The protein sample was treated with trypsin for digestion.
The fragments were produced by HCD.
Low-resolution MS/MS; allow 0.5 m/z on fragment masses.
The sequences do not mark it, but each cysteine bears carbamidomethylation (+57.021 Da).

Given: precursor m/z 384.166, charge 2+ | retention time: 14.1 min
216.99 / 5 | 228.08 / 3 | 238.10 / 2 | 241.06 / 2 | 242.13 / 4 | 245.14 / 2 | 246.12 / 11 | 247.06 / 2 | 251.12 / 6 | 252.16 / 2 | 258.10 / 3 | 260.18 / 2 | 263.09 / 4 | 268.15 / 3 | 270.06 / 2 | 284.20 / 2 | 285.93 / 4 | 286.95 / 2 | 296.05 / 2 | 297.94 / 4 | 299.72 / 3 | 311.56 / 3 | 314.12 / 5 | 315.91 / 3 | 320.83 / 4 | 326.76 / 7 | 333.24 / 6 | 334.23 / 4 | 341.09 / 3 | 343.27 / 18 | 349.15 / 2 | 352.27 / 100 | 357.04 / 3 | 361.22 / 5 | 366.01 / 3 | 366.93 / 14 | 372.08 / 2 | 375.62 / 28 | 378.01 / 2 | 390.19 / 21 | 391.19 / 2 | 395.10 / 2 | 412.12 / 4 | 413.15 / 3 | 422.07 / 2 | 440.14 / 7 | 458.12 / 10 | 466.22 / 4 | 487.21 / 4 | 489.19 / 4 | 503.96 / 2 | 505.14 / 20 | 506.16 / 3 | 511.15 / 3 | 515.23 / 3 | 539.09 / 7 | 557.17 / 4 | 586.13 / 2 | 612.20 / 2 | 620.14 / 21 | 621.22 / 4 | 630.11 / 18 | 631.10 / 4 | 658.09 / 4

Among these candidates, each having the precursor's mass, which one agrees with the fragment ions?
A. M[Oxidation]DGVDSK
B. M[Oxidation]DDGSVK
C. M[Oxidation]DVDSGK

Option: B; peptide: M[Oxidation]DDGSVK.

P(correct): 0.99
Peak identities:
246.12	y2
263.09	b2
333.24	y3
378.01	b3
390.19	y4
391.19	y4 13C
505.14	y5
506.16	y5 13C
620.14	y6